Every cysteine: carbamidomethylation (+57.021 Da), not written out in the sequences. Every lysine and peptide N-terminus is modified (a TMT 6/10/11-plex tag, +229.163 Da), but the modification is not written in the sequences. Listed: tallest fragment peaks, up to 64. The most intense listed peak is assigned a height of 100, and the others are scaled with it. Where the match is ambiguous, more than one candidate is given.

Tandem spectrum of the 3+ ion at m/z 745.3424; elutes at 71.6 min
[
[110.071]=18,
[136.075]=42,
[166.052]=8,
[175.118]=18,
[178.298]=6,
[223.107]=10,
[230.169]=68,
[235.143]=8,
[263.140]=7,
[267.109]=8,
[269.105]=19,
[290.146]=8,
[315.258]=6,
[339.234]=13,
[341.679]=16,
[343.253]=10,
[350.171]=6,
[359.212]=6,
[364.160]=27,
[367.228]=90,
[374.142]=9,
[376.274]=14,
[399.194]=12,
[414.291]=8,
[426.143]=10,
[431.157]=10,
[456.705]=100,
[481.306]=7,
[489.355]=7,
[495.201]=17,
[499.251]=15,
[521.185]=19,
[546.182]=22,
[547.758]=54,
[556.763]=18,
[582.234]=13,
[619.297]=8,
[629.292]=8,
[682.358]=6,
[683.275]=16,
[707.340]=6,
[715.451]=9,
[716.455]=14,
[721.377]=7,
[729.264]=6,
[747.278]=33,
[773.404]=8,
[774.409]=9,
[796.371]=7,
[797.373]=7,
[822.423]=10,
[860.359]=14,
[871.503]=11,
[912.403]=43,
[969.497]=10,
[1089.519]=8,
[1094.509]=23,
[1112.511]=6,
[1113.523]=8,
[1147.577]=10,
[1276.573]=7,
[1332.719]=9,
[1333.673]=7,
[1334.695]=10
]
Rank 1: HPW[Dioxidation]DDISYVLPEHMSM[Oxidation]
Match confidence: 0.55
Close rivals: HPW[Dioxidation]DDISYVLPEHM[Oxidation]SM (confidence 0.30)
Same sequence; the site is what is uncertain.
Measured neutral mass: 2233.005 Da
Assignments, assuming the first: 110.071 immonium H, 136.075 immonium Y, 166.052 y1, 230.169 intact tag, 235.143 YV-CO internal, 263.140 YV internal, 267.109 EH internal, 269.105 HM internal, 339.234 a1, 341.679 b3++, 350.171 SYV internal, 364.160 PEH internal, 367.228 b1, 374.142 y6++, 399.194 b4++, 431.157 PW[Dioxidation]D internal, 456.705 b5++, 495.201 PEHM internal, 521.185 y4, 546.182 PW[Dioxidation]DD internal, 547.758 b7-H2O++, 556.763 b7++, 582.234 PEHMS internal, 629.292 b8-H2O++, 682.358 b3, 729.264 y6-H2O, 747.278 y6, 797.373 b4, 860.359 y7, 912.403 b5, 1094.509 b7-H2O, 1112.511 b7, 1113.523 b7 iso1

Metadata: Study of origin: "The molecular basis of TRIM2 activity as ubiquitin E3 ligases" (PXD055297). Species in the dataset: Homo sapiens and Mus musculus. Conditions of this sample: method: TMT isobaric labelling, high pH reversed-phase fractionation, nanoLC-MS/MS DDA; fraction: fraction 11. Proteins were digested with trypsin. Fragmentation mode: HCD.